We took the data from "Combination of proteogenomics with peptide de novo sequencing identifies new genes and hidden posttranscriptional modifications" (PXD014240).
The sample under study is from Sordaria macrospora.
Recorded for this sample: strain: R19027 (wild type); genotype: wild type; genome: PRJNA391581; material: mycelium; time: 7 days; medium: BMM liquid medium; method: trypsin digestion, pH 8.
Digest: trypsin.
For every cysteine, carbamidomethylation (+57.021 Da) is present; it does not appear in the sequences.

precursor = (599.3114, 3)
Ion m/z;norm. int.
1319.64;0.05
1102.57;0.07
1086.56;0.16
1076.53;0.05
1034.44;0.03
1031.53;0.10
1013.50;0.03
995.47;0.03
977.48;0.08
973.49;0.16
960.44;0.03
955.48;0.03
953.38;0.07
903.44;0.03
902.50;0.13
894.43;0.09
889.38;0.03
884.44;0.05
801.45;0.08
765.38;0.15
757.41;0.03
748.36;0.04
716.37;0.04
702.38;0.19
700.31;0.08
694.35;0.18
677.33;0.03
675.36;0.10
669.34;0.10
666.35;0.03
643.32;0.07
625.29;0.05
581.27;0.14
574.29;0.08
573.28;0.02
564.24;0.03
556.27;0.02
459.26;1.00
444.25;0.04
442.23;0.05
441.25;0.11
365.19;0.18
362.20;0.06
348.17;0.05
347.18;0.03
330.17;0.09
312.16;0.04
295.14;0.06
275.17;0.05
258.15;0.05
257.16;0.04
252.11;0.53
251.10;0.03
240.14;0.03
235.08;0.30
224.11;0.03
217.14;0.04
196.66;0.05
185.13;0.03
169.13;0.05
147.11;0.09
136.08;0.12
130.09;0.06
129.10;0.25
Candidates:
- NHLTDLAETVKDPSQK (high)
Theoretical neutral mass: 1794.9112 Da
Mass error: +0.7 ppm
Explained intensity: 78%
Cleavages seen: 13 of 15
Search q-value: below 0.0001
Measured neutral mass: 1794.912 Da
Order taken from the database: N1-H2, T4-D5
What each peak is:
y1 +K: 147.11
y2 +Q: 275.17
y3 +S: 362.20
y4 +P: 459.26
y5 +D: 574.29
y6 +K: 702.38
y7 +V: 801.45
y8 +T: 902.50
y9 +E: 1031.53
y10 +A: 1102.57
y13^2+ +TDL: 716.37
b2 +NH: 252.11
b3 +L: 365.19
b5 +TD: 581.27
b6 +L: 694.35
b7 +A: 765.38
b8 +E: 894.43
b9 +T: 995.47
b12^2+ +VKD: 669.34
y1-H2O: 129.10
y1-NH3: 130.09
y2-H2O: 257.16
y2-NH3: 258.15
y4-H2O: 441.25
y4-NH3: 442.23
y5-H2O: 556.27
b2-NH3: 235.08
b3-H2O: 347.18
b3-NH3: 348.17
b5-NH3: 564.24
b6-NH3: 677.33
b7-NH3: 748.36
b9-H2O: 977.48
b10-H2O: 1076.53
b12-H2O: 1319.64
a2: 224.11
a6: 666.35
internal LA: 185.13
internal LTD-H2O: 312.16
internal LTD: 330.17
internal TVKD: 444.25